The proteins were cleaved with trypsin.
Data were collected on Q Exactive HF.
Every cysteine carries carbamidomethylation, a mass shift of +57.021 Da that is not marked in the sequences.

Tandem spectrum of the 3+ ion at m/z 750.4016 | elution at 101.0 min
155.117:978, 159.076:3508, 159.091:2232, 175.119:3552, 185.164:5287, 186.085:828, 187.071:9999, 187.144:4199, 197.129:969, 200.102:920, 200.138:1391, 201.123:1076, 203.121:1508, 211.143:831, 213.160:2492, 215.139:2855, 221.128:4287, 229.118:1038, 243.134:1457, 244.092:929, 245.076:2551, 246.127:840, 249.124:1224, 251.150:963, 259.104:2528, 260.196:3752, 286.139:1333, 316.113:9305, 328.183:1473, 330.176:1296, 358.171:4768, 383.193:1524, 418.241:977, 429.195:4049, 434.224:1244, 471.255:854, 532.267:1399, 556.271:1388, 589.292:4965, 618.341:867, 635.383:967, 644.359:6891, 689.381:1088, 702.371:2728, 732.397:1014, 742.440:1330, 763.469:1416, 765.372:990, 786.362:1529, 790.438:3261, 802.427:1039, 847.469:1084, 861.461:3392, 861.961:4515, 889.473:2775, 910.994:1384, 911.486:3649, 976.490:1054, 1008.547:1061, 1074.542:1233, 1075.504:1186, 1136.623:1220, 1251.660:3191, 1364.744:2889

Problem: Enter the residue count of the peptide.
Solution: Peptide length = 20 residues.

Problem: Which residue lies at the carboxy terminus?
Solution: Lysine, written K.

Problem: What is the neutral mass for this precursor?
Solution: 2248.183 Da, i.e. (m/z − 1.00728) × 3.

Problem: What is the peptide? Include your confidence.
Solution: ADELVGSNVIDKNMYNLLLK
Estimated confidence: almost certain, 99%
Also possible: n/a

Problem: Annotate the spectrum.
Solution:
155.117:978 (unassigned), 159.076:3508 (a2+), 159.091:2232 (unassigned), 175.119:3552 (unassigned), 185.164:5287 (unassigned), 186.085:828 (unassigned), 187.071:9999 (b2+), 187.144:4199 (y3++), 197.129:969 (unassigned), 200.102:920 (unassigned), 200.138:1391 (unassigned), 201.123:1076 (unassigned), 203.121:1508 (unassigned), 211.143:831 (unassigned), 213.160:2492 (unassigned), 215.139:2855 (unassigned), 221.128:4287 (unassigned), 229.118:1038 (unassigned), 243.134:1457 (unassigned), 244.092:929 (unassigned), 245.076:2551 (unassigned), 246.127:840 (unassigned), 249.124:1224 (unassigned), 251.150:963 (unassigned), 259.104:2528 (int(GSN)), 260.196:3752 (y2+), 286.139:1333 (unassigned), 316.113:9305 (b3+), 328.183:1473 (int(VID)), 330.176:1296 (unassigned), 358.171:4768 (int(DKN)), 383.193:1524 (unassigned), 418.241:977 (unassigned), 429.195:4049 (b4+), 434.224:1244 (unassigned), 471.255:854 (int(IDKN)), 532.267:1399 (unassigned), 556.271:1388 (unassigned), 589.292:4965 (unassigned), 618.341:867 (unassigned), 635.383:967 (unassigned), 644.359:6891 (unassigned), 689.381:1088 (unassigned), 702.371:2728 (unassigned), 732.397:1014 (unassigned), 742.440:1330 (unassigned), 763.469:1416 (y6+), 765.372:990 (unassigned), 786.362:1529 (b8+), 790.438:3261 (unassigned), 802.427:1039 (unassigned), 847.469:1084 (unassigned), 861.461:3392 (y15++), 861.961:4515 (y15++ iso1), 889.473:2775 (unassigned), 910.994:1384 (y16++), 911.486:3649 (unassigned), 976.490:1054 (unassigned), 1008.547:1061 (y8+), 1074.542:1233 (unassigned), 1075.504:1186 (unassigned), 1136.623:1220 (unassigned), 1251.660:3191 (y10+), 1364.744:2889 (y11+)

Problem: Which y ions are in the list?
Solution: y2, y3, y6, y8, y10, y11, y15 and y16.

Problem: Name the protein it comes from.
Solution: DUF4071 domain-containing protein (SMU_606, Q8DV93), residues 51 to 70.

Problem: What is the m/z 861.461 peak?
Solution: m/z 861.461 is due to y15++, that is, the last 15 residues (GSNVIDKNMYNLLLK), charge 2+.

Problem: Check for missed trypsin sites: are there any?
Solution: Missed cleavages: 1; C-terminal to K12.